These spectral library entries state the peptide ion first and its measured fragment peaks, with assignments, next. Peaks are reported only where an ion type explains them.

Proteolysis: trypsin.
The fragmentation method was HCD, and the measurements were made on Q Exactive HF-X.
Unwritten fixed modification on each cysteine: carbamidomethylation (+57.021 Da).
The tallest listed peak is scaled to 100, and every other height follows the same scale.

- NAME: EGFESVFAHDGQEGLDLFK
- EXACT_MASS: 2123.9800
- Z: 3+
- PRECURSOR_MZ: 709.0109
m/z;intensity;label
102.057;22;a1
110.073;9;immonium H
120.083;100;immonium F
129.104;7;y1-H2O
130.088;6;y1-NH3
147.115;14;y1
159.079;3;a2
169.063;10;b2-H2O
177.105;5;internal GF-CO
187.074;11;b2
205.100;5;internal GF
209.106;4;internal AH
249.127;7;internal FE-CO
253.096;4;internal HD
277.123;19;internal FE
294.186;14;y2
316.133;15;b3-H2O
334.143;6;b3
346.145;4;internal FES-H2O
356.175;4;internal FAH
364.156;3;internal FES
407.272;11;y3
445.174;8;b4-H2O
471.206;3;internal FAHD
522.299;7;y4
532.208;5;b5-H2O
629.815;23;y11(2+)
665.334;15;y12(2+)
692.408;9;y6
730.355;3;y13-NH3(2+)
738.869;30;y13(2+)
788.403;11;y14(2+)
821.454;4;y7
822.912;3;y15-H2O(2+)
823.417;4;y15-NH3(2+)
831.923;33;y15(2+)
887.435;9;y16-H2O(2+)
896.446;12;y16(2+)
998.480;3;y18(2+)
998.985;4;y18(2+) 13C
1006.535;9;y9
1121.560;11;y10
1258.627;6;y11
1329.653;3;y12
Conf.: very high, 99%

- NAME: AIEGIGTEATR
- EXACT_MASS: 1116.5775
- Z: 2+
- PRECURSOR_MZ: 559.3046
m/z;intensity;label
102.057;21;immonium E
157.136;100;a2
175.122;43;y1
185.131;50;b2
347.209;10;y3
371.197;17;b4
634.324;88;y6
747.410;12;y7
804.432;54;y8
915.466;9;y9-H2O
933.475;56;y9
Conf.: very high, 99%

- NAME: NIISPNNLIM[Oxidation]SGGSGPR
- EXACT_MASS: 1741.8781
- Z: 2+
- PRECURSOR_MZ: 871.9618
m/z;intensity;label
175.121;13;y1
200.142;79;a2
201.126;14;internal IS
228.138;100;b2
326.150;7;internal PNN
341.224;33;b3
428.257;17;b4
439.239;7;internal PNNL
530.276;7;y6
617.310;14;y7
649.821;7;y13-NH3(2+)
658.332;59;y13(2+)
700.346;6;y8-CH4SO
701.853;19;y14(2+)
758.392;32;y15(2+)
764.348;23;y8
877.432;25;y9
990.517;10;y10
1251.657;21;y13-CH4SO
1315.664;44;y13
1338.695;18;y14-CH4SO
1402.696;40;y14
1515.783;13;y15
Conf.: very high, 99%

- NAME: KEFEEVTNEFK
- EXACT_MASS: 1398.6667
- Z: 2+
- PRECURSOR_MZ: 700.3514
m/z;intensity;label
101.109;7;a1
102.057;5;immonium E
120.083;28;immonium F
129.104;100;y1-H2O
130.088;20;y1-NH3
147.115;45;y1
240.138;31;b2-H2O
241.119;5;b2-NH3
258.148;10;b2
294.185;35;y2
405.220;9;b3
537.276;7;y4
638.324;17;y5
663.310;5;b5
691.835;21;p-NH3(2+)
737.392;13;y6
762.379;6;b6
866.439;13;y7
977.471;7;b8
995.482;15;y8
1106.516;17;b9
1142.551;40;y9
1253.592;9;b10
1271.597;25;y10
Conf.: very high, 99%

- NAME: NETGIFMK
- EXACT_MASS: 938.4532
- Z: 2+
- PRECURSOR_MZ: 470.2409
m/z;intensity;label
102.057;42;immonium E
104.055;13;immonium M
120.083;44;immonium F
129.104;79;y1-H2O
130.088;40;y1-NH3
143.120;26;internal GI-CO
147.115;80;y1
171.116;6;internal GI
216.101;85;a2
226.086;43;b2-H2O
227.069;9;b2-NH3
244.096;45;b2
260.148;7;y2-H2O
272.164;58;internal TGI
278.157;73;y2
318.186;22;internal GIF
419.236;15;internal TGIF
425.227;100;y3
538.315;13;y4
595.336;78;y5
678.377;7;y6-H2O
696.385;100;y6
807.420;8;y7-H2O
825.432;12;y7
Conf.: very high, 99%

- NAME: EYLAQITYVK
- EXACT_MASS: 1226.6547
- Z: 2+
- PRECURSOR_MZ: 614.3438
m/z;intensity;label
129.105;28;y1-H2O
130.088;19;y1-NH3
136.078;40;immonium Y
147.115;41;y1
246.185;23;y2
265.122;100;a2
275.107;14;b2-H2O
293.117;51;b2
388.192;44;b3-H2O
409.248;21;y3
459.230;12;b4-H2O
510.301;39;y4
623.384;40;y5
718.382;28;b6
751.445;41;y6
822.483;76;y7
935.568;33;y8
Conf.: very high, 99%